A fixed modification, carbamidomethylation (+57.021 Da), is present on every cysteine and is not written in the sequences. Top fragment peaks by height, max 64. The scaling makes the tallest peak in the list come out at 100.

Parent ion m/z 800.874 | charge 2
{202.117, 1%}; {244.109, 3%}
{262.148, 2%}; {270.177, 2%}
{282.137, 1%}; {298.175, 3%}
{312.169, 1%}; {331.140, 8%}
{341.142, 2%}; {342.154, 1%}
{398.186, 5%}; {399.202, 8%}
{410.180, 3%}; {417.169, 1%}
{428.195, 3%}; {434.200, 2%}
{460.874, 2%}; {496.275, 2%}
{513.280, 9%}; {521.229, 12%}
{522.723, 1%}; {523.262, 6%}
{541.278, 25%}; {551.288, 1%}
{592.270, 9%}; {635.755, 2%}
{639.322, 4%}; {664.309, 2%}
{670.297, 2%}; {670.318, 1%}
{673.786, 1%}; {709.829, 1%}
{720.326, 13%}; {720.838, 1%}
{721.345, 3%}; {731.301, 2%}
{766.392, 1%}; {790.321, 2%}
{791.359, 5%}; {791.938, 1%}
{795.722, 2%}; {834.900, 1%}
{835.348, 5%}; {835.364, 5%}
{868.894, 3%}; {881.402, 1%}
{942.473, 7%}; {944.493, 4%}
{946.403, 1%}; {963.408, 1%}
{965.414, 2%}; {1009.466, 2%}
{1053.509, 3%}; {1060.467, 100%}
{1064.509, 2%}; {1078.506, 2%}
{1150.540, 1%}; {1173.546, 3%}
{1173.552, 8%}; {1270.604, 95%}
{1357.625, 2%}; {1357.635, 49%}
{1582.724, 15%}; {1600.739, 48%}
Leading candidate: GWSPLPQDGAASGDSR
Match confidence: 0.99
Molecular formula: C67H101N21O25
Monoisotopic mass: 1599.7277 Da
Matched intensity: 80%
Bond coverage: 11 of 15
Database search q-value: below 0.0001
Protein's organism: Caulobacter vibrioides
Identified fragments: 262.148 [y2] | 434.200 [y4] | 521.229 [y5] | 592.270 [y6] | 720.326 [y8] | 835.348 [y9] | 963.408 [y10] | 1060.467 [y11] | 1173.552 [y12] | 1270.604 [y13] | 1357.635 [y14] | 244.109 [b2] | 331.140 [b3] | 428.195 [b4] | 541.278 [b5] | 766.392 [b7] | 881.402 [b8] | 1009.466 [b10] | 417.169 [y4-NH3] | 946.403 [y10-NH3] | 670.318 [y14-H2O++] | 410.180 [b4-H2O] | 523.262 [b5-H2O] | 513.280 [a5] | 1600.739 [p] | 298.175 [int SPL]

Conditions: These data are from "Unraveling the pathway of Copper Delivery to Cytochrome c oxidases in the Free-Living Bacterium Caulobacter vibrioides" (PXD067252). The sample was sourced from Caulobacter vibrioides NA1000. Sample details: strain: NA1000; material: whole cells. Proteins were subjected to digestion with trypsin. Mass spectrometer: timsTOF Pro.